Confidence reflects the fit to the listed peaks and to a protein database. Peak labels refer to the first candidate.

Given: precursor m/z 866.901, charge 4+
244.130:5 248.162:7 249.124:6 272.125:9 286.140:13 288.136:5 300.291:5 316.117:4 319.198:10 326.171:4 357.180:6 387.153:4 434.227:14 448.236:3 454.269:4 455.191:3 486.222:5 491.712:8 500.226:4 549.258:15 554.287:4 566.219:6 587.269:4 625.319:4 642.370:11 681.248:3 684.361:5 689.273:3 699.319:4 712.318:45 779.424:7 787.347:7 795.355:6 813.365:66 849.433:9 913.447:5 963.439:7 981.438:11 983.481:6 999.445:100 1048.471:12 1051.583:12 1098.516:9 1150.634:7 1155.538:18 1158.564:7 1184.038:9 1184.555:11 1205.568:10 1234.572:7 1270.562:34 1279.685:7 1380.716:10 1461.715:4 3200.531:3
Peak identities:
- 248.16: y2
- 319.20: y3
- 434.23: y4
- 549.26: y5
- 712.32: y6
- 813.37: y7
- 999.45: y8
- 500.23: y8^2
- 1098.52: y9
- 1155.54: y10
- 1270.56: y11
- 286.14: b3
- 357.18: b4
- 486.22: b5
- 587.27: b6
- 787.35: b8
- 1205.57: b11
- 1461.72: b13
- 1048.47: b19^2
- 699.32: b19^3
- 1184.04: b22^2
- 795.36: y7-18
- 981.44: y8-18
- 491.71: y8-17^2
- 272.13: internal GVD
- 288.14: internal WT
- 316.12: internal DAE
Candidate: AVDAETAEK[Lactyl]AFKQYANDNGVDGVWTYDDATK, fair; or AVDAETAEKAFK[Lactyl]QYANDNGVDGVWTYDDATK, speculative
The fragments leave the site open.

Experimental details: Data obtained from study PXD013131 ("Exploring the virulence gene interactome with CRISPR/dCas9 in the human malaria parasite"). The sample was sourced from Plasmodium falciparum 3D7. Conditions of this sample: strain: 3D7. The protease here was trypsin. Instrument: Q Exactive HF-X, HCD.